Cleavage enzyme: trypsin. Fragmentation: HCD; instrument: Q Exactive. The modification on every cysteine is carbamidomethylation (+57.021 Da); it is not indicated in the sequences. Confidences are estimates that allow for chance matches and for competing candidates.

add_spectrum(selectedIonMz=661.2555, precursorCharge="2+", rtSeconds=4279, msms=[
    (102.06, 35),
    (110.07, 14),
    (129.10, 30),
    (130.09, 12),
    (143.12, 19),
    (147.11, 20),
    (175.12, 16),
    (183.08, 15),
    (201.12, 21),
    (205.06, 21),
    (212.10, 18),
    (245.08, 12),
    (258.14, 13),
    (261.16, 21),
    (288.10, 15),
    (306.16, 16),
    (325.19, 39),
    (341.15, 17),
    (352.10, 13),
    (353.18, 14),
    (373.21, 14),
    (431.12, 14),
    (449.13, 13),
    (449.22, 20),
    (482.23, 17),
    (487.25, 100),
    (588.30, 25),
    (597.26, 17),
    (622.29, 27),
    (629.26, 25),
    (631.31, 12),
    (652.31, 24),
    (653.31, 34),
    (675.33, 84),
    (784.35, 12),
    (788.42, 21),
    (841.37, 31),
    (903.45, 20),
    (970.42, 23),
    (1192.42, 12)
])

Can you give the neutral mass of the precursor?
Computed: 1320.496 Da. Method: (m/z − 1.00728) × 2.

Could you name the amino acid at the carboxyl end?
Lysine, i.e. K.

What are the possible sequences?
M(ox)GM(ox)EGMGFGMNK
P(correct): 99%

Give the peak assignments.
102.06 imm. E | 129.10 y1-H2O | 130.09 y1-NH3 | 147.11 y1 | 205.06 b2 | 261.16 y2 | 288.10 b3-CH4SO | 352.10 b3 | 449.22 y4 | 629.26 precursor-CH4SO 2+ | 653.31 y6 | 784.35 y7 | 841.37 y8 | 970.42 y9
Probable second peptide in the scan: EAGIEM(ox)GDEEDLSTPNEK (3+, m/z 660.62): 487.25 y4 | 675.33 y6 | 788.42 y7 | 903.45 y8